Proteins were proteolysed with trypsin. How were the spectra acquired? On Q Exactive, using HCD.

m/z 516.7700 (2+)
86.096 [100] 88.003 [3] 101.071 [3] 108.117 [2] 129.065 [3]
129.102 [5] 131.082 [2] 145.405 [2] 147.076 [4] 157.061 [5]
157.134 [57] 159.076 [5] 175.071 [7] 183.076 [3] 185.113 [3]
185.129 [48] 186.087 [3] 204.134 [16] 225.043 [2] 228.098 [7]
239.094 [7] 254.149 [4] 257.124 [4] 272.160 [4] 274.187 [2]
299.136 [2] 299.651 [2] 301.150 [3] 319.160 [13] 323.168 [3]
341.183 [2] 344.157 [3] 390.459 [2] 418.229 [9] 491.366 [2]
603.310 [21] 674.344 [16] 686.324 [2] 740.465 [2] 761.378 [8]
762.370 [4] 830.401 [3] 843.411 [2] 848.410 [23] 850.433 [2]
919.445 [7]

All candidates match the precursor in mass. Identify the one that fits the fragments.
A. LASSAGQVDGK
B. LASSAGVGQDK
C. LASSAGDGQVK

Choose A, LASSAGQVDGK.

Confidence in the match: confident
Peak annotations: 86.096 [imm. L/I], 101.071 [imm. Q], 129.065 [int(AG)], 129.102 [y_1-H2O], 131.082 [int(AS-CO)], 147.076 [int(SS-CO)], 157.061 [int(SS-H2O)], 157.134 [a_2], 159.076 [int(AS)], 175.071 [int(SS)], 185.129 [b_2], 186.087 [int(GQ)], 204.134 [y_2], 254.149 [b_3-H2O], 257.124 [int(AGQ)], 272.160 [b_3], 301.150 [y_3-H2O], 319.160 [y_3], 341.183 [b_4-H2O], 344.157 [int(SAGQ)], 418.229 [y_4], 603.310 [y_6], 674.344 [y_7], 761.378 [y_8], 830.401 [y_9-H2O], 848.410 [y_9], 919.445 [y_10]